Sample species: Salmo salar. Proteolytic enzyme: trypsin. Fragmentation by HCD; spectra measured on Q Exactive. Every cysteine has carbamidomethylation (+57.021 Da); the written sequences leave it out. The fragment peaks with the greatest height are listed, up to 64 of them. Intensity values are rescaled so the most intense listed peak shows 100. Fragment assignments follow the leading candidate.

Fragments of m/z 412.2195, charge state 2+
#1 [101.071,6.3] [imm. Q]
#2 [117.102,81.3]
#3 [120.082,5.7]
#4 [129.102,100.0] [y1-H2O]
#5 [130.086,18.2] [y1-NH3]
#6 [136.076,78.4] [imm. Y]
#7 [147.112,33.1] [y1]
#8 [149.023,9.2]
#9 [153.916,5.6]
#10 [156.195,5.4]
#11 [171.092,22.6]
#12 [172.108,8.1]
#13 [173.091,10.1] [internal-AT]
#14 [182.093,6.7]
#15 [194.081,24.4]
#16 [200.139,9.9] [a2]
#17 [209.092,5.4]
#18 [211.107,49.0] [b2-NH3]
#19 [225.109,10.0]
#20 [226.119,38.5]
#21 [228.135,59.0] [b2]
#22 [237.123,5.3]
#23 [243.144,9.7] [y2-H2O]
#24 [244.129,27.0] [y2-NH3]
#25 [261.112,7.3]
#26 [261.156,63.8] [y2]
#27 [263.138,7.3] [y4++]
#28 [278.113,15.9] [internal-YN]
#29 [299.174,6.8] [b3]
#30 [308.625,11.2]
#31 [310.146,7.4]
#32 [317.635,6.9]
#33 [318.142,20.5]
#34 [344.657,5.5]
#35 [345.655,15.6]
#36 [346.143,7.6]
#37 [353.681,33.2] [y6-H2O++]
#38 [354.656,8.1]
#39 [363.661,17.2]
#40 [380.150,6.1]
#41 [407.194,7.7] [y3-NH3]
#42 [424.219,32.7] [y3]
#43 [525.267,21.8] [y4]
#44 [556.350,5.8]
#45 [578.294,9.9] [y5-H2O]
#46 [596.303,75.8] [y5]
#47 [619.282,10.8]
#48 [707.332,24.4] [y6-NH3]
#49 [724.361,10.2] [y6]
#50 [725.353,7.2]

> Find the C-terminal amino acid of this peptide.
K, that is, lysine.

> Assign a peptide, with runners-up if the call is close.
VQATYNK
Assignment confidence: 99%
Other candidates: none

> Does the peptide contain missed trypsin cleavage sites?
None present.